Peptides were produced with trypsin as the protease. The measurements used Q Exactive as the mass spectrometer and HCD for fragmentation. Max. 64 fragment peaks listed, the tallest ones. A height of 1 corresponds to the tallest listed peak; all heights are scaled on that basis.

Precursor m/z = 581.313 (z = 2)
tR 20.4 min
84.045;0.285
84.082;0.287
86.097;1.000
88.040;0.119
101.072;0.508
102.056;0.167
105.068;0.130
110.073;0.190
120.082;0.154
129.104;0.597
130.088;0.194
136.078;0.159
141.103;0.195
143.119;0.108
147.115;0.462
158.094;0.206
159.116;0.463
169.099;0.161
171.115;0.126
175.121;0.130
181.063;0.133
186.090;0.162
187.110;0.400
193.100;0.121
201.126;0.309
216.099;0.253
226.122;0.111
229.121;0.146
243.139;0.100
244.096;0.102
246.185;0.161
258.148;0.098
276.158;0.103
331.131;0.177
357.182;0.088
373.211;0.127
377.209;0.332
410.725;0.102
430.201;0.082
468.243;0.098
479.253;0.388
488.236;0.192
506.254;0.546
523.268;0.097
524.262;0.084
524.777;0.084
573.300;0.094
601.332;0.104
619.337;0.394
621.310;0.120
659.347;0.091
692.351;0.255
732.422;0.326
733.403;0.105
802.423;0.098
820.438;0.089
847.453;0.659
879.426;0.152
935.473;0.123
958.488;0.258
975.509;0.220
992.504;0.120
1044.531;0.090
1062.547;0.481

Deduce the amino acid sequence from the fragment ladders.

The precursor sits at m/z 581.313 with charge 2+, so the neutral mass is 1160.611 Da.

y ladder, read from the C-terminal end, beginning with water plus a proton (19.018):
y1 147.115: +128.097 = K
y2 276.158: +129.043 = E
y3 377.209: +101.051 = T
y4 506.254: +129.045 = E
y5 619.337: +113.083 = L/I
y6 732.422: +113.085 = L/I
y7 847.453: +115.031 = D
y8 975.509: +128.056 = Q
y9 1062.547: +87.038 = S
Whole peptide (MH+) minus the last y ion: 99.07 = V

Beginning at a proton (1.007), read the b ions from the N-terminus:
b2 187.110: +186.103 = a gap that may be S + V (this step gives no order)
b4 430.201: +243.091 = a gap that may be D + Q, or E + N, or G + W (this step gives no order)

Answer: the peptide is VSQDLIETEK, with calculated mass 1160.592 Da. Telling L from I takes more than these masses.

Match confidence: firm, 99%
Peak identities:
  84.045 immonium E-H2O
  84.082 immonium K-NH3
  86.097 immonium L/I
  88.040 immonium D
  101.072 immonium Q
  102.056 immonium E
  129.104 y1-H2O
  130.088 y1-NH3
  147.115 y1
  159.116 a2
  169.099 b2-H2O
  187.110 b2
  201.126 int(DL-CO)
  216.099 int(SQ)
  229.121 int(DL)
  243.139 int(IE)
  244.096 int(QD)
  258.148 y2-H2O
  276.158 y2
  331.131 int(SQD)
  357.182 int(QDL)
  377.209 y3
  430.201 b4
  479.253 y8-H2O²⁺
  488.236 y4-H2O
  506.254 y4
  523.268 y9-NH3²⁺
  601.332 y5-H2O
  619.337 y5
  732.422 y6
  847.453 y7
  958.488 y8-NH3
  975.509 y8
  1044.531 y9-H2O
  1062.547 y9